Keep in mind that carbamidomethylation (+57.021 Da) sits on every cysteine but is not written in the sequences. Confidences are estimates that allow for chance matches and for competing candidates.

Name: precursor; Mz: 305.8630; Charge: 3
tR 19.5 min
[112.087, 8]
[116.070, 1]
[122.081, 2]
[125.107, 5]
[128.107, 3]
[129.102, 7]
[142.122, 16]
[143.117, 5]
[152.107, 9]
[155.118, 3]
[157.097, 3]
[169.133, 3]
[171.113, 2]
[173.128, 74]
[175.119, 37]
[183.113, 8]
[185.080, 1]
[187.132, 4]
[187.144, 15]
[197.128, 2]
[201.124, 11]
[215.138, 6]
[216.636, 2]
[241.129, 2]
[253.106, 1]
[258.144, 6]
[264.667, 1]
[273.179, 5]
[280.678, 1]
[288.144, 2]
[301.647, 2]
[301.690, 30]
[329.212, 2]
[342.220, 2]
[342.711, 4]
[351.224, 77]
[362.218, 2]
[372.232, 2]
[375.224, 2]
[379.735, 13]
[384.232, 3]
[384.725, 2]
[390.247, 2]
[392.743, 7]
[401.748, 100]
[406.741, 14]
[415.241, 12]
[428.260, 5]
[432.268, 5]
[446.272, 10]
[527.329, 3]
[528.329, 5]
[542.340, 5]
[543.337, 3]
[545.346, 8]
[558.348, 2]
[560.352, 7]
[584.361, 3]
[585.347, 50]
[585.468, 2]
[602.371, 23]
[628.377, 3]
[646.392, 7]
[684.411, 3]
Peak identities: y1 +R (175.119); y3 +TR (432.268); y3(2+) (216.636); y4 +L (545.346); y4(2+) (273.179); y5 +G (602.371); y5(2+) (301.690); y6(2+) +V (351.224); y7(2+) +T (401.748); b2 +LT (215.138); y3-NH3 (415.241); y4-NH3 (528.329); y4-NH3(2+) (264.667); y5-H2O (584.361); y5-NH3 (585.347); y6-NH3 (684.411); y6-H2O(2+) (342.220); y6-NH3(2+) (342.711); y7-H2O(2+) (392.743); b2-H2O (197.128); a2 (187.144); int. VG-CO (129.102); int. GL-CO (143.117); int. VG (157.097); int. GL (171.113); int. TV-CO (173.128); int. TV-H2O (183.113); int. TV (201.124); int. TVG (258.144); int. GLTR (428.260); imm(R-NH3) (112.087)
Best hit: LTVGLTRR (0.99)
Explained intensity: 79% | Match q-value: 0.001 | Order not fixed by the main ion series: T6-R7

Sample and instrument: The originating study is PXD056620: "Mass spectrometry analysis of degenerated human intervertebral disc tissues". Sample origin: Homo sapiens. Degenerated human intervertebral disc tissues from patients undergoing surgery for low back pain were graded histologically as mild or severe degeneration. Label-free proteomics compared protein abundance between the two groups, with matched plasma also analysed. Proteins were digested with trypsin. Spectra from Q Exactive HF, fragmentation method HCD.